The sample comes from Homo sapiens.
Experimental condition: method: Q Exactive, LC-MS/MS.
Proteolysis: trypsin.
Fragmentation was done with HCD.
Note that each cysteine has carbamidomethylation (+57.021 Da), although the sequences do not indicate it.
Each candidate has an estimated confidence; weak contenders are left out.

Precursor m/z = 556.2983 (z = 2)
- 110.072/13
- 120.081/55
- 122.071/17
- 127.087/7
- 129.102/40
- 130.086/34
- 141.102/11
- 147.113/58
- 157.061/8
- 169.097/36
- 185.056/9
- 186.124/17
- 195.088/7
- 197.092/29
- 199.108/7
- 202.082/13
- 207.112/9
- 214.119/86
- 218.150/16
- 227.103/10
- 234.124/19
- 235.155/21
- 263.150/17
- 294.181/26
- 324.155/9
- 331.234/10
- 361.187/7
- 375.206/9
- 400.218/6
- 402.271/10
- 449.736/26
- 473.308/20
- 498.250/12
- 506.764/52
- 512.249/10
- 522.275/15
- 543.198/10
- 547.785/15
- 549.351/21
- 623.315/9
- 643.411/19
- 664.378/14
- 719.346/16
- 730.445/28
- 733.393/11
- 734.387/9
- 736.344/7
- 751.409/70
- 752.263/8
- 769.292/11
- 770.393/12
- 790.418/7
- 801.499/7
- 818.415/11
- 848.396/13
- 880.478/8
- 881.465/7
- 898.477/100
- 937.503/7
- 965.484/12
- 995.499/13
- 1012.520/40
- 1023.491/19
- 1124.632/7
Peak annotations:
120.08	imm(F)
129.10	y1-H2O
130.09	y1-NH3
147.11	y1
186.12	a2
197.09	b2-NH3
214.12	b2
294.18	y2
361.19	b3
498.25	y8-NH3^2
506.76	y8^2
547.79	prec-NH3^2
549.35	y4
664.38	y5
719.35	b6
733.39	y6-H2O
734.39	y6-NH3
751.41	y6
790.42	a7
818.42	b7
898.48	y7
965.48	b8
995.50	y8-NH3
1012.52	y8
Hits:
#1 VNFSDRVFK (very strong)
Modifications: none | Molecular formula: C51H78N14O14 | Calculated monoisotopic mass: 1110.5822 Da | Mass error: -0.1 ppm | Matched intensity: 60% | Cleavages seen: 8 of 8 | Stretches of unproven order: none
Looks chimeric with: SNM[Oxidation]GHPEPASGLAALAK/3 at m/z 556.28, with b2 202.08, y2 218.15, y3 331.23, y4 402.27, y5 473.31, b5 543.20, y7 643.41, y8 730.45, b7 769.29, y12 1124.63